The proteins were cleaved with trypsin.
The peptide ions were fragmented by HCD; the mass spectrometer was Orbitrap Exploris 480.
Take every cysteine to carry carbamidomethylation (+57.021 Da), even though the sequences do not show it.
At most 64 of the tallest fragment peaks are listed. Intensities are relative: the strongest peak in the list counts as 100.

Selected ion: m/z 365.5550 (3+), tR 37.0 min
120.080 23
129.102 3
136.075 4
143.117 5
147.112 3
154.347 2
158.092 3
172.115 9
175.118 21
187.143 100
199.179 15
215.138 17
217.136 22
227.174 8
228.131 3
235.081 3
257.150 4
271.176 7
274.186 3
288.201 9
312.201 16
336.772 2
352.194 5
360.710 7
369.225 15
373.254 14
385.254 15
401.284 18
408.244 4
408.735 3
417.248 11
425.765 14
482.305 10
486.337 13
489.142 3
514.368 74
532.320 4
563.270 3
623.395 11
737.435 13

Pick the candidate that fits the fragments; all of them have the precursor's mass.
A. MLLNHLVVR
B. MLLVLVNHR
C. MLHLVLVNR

Candidate A, MLLNHLVVR. b and y ions with a match: 10 for A, 5 for B and 3 for C.

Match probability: 99%
Peak labels: 158.09 -> y1-NH3, 175.12 -> y1, 217.14 -> a2, 274.19 -> y2, 312.20 -> y5++, 360.71 -> y6-NH3++, 369.23 -> y6++, 373.25 -> y3, 417.25 -> y7-NH3++, 425.77 -> y7++, 482.31 -> y8++, 486.34 -> y4, 623.40 -> y5, 737.44 -> y6